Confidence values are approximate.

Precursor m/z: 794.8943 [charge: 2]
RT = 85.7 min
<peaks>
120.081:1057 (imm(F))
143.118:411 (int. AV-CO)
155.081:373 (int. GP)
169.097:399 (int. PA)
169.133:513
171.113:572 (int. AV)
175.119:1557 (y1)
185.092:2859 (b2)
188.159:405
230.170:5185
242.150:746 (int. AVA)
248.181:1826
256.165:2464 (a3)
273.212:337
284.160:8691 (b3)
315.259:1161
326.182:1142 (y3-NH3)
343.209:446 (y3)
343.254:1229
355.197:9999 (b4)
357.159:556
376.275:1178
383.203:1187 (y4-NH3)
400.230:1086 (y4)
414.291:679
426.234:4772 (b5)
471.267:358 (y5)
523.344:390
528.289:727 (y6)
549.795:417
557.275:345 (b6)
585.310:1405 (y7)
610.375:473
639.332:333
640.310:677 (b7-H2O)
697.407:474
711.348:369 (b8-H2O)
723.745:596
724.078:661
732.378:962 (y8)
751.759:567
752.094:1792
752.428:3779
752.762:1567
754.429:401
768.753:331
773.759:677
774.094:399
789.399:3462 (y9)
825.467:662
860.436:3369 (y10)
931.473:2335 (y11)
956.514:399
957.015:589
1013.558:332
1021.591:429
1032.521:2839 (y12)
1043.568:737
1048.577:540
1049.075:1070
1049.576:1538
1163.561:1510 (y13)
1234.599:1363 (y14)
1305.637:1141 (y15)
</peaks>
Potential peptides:
#1 (ac)-AAVAAMTAAGFGGAGPAR - secure, 99%
Modified residues: acetylation on the N-terminus
Intensity explained: 65%
Cleavages seen: 15 of 17
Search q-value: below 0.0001

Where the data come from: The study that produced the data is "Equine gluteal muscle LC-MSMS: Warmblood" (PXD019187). Sample species: Equus caballus. Recorded for this sample: strain: Warmblood; material: gluteus medius muscle; mixed groups: myofibrillar myopathy and control horses in one TMT10 set; extract: RIPA buffer protein extract, tryptic peptides. The peptides come from proteins digested with trypsin. Instrument used: Q Exactive HF.